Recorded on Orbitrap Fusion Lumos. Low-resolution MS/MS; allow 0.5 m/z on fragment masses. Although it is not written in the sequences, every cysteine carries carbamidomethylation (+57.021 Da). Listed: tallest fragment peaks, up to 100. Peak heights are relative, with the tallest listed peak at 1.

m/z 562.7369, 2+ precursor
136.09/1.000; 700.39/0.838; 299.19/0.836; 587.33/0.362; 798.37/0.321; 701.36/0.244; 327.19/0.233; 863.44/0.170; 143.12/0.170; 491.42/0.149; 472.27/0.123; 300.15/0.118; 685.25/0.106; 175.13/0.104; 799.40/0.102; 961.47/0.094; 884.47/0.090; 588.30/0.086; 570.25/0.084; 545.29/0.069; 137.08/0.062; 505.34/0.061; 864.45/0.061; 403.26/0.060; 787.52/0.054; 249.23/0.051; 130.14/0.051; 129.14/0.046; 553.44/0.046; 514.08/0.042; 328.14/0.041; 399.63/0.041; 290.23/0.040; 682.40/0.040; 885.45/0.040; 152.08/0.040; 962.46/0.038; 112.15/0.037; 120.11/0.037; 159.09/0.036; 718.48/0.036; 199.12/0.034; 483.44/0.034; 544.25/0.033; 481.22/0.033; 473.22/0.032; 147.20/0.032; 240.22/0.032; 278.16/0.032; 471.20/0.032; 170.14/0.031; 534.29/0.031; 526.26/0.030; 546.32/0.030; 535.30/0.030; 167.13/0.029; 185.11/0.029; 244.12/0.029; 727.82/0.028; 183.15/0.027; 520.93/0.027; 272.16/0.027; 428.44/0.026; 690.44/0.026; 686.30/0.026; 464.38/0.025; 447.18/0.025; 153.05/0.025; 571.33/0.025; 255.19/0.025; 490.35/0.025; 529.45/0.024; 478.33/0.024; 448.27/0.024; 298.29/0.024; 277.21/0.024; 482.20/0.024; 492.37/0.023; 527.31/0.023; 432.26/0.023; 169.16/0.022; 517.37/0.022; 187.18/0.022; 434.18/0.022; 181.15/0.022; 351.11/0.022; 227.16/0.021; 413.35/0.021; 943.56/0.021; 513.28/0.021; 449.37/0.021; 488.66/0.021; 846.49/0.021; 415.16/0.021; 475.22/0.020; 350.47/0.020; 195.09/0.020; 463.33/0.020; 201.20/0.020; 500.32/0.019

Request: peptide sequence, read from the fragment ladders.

The neutral mass of the precursor (m/z 562.7369, 2+) is 1123.459 Da.

Stepping through the y ions from the C-terminus, beginning from water plus a proton (19.018):
y1 175.13: +156.11 = R
y2 290.23: +115.10 = D
y3 403.26: +113.03 = L/I
y ion 570.25: +166.99 = an unassigned stretch
y ion 685.25: +115.00 = D
y ion 798.37: +113.12 = L/I
y ion 961.47: +163.10 = Y
From the last y ion to the whole peptide (MH+): 163.00 = Y

Together the steps give YYLD<166.99>LDR, with each open stretch written as its mass. Mass does not tell L from I, so L stands for either.

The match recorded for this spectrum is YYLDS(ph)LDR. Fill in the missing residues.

166.99: S(ph), 166.998 by calculation
The peptide's calculated mass is 1123.459 Da.

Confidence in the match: 99%
Matched peaks:
175.13,y1
272.16,y2-H2O
290.23,y2
299.19,a2
327.19,b2
403.26,y3
472.27,y4-H3PO4
473.22,y4-H3PO4+i
570.25,y4
571.33,y4+i
587.33,y5-H3PO4
588.30,y5-H3PO4+i
685.25,y5
686.30,y5+i
700.39,y6-H3PO4
701.36,y6-H3PO4+i
798.37,y6
799.40,y6+i
863.44,y7-H3PO4
864.45,y7-H3PO4+i
961.47,y7
962.46,y7+i